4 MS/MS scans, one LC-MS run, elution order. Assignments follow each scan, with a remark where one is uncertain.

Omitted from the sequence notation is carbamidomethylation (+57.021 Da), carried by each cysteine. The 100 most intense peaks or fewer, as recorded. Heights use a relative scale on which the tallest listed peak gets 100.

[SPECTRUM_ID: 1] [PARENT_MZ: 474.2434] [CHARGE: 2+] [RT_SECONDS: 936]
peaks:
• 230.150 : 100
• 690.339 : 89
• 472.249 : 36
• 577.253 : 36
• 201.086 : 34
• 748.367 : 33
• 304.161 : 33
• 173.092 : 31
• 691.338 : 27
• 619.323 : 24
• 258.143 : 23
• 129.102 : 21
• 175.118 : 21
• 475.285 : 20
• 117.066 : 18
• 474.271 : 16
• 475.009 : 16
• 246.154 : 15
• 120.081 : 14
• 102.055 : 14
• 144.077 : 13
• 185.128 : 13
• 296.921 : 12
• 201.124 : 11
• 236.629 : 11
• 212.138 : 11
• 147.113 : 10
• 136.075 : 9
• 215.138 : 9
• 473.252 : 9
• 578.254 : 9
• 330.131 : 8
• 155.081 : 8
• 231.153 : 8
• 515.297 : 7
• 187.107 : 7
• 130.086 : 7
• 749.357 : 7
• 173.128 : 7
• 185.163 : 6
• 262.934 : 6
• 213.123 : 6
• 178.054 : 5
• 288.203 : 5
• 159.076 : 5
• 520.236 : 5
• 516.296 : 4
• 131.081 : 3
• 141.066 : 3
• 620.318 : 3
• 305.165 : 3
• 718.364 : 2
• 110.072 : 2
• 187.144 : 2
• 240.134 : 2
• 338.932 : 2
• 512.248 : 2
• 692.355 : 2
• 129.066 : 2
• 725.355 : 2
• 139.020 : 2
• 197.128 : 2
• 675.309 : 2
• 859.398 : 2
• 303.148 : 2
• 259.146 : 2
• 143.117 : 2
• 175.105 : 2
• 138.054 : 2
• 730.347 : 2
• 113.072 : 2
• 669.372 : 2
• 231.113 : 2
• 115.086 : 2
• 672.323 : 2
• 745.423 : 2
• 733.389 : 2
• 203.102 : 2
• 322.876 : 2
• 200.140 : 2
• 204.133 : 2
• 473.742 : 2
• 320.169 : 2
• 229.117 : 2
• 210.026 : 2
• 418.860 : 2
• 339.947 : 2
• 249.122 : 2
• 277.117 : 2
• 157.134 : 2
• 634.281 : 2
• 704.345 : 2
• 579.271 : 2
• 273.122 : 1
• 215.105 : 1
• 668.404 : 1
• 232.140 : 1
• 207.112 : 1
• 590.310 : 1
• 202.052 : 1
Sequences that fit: none found

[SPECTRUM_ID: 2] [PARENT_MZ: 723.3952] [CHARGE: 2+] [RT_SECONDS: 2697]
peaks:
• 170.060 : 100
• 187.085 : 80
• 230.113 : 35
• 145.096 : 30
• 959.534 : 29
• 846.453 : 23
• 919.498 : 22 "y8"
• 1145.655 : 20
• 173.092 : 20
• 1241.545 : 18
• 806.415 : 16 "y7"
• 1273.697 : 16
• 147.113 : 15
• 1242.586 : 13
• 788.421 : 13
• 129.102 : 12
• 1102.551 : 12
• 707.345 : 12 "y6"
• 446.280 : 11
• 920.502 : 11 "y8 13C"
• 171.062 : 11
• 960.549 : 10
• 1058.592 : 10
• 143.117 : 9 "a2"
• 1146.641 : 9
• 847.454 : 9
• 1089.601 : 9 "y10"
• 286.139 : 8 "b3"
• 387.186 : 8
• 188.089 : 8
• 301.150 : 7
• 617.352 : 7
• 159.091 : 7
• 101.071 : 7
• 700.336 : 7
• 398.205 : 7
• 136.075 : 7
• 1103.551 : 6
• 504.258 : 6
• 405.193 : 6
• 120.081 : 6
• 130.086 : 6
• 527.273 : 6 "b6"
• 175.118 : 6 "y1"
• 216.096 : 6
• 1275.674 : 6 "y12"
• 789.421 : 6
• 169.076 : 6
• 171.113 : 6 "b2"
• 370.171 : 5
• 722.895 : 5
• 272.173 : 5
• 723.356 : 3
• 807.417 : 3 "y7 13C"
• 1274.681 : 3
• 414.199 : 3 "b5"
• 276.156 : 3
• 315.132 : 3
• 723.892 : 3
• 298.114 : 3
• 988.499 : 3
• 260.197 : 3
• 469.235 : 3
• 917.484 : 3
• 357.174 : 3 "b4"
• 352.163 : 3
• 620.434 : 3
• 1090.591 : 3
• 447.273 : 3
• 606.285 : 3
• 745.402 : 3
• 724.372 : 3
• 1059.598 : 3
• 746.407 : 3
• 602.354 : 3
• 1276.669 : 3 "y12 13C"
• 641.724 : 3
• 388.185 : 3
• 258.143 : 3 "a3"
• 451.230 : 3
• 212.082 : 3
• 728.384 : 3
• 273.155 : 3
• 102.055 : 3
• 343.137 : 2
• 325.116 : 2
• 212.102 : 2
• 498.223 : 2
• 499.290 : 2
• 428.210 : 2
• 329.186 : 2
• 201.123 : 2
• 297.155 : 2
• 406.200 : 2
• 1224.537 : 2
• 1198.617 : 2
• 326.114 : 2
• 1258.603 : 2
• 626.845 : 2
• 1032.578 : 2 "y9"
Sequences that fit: {"AVDAGILVTICTGR": 0.95}
From protein: 5-amino-6-(5-phospho-D-ribitylamino)uracil phosphatase YwtE (ywtE, P96741) | Taxon: Bacillus subtilis

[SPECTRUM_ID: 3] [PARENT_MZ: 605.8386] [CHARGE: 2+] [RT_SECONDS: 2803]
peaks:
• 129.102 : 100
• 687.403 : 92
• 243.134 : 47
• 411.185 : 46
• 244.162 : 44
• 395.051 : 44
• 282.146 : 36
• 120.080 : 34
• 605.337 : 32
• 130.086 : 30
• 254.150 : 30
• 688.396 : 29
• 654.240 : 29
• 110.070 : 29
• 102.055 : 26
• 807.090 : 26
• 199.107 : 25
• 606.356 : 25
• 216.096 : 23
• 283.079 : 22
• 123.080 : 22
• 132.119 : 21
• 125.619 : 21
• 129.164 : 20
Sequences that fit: no peptide assigned

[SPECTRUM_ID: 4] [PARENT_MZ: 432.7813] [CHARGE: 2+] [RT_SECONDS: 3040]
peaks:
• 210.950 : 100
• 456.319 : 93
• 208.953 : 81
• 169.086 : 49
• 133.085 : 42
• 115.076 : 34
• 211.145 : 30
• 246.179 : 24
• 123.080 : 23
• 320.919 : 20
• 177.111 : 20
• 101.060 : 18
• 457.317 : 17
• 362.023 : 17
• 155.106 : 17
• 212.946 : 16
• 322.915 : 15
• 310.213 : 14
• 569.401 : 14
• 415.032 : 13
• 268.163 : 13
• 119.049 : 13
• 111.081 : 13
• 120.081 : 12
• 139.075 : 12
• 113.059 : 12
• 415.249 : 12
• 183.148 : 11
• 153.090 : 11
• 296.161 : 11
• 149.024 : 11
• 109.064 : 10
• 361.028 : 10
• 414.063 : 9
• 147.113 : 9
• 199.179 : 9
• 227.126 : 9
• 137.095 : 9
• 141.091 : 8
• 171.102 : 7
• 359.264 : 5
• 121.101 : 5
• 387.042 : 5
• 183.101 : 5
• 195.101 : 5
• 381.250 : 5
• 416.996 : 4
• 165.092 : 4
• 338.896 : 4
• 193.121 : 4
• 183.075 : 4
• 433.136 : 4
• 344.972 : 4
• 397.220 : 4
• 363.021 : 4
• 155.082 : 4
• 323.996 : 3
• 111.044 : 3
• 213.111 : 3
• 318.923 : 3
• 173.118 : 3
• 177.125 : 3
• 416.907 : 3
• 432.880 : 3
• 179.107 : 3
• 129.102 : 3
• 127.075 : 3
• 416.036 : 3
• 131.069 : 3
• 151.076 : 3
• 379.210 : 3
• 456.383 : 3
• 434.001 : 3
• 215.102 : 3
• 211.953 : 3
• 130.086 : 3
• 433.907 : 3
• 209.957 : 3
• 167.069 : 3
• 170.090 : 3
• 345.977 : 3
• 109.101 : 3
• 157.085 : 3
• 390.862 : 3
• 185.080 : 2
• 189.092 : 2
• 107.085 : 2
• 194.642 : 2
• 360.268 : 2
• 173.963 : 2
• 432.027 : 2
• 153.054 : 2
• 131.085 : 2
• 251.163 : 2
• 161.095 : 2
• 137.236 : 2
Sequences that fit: none found

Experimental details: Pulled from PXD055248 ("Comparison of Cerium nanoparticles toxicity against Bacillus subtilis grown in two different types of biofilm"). This one is from Bacillus subtilis. Sample details: strain: NCIB3610. The digestion used trypsin. Data acquired on Q Exactive.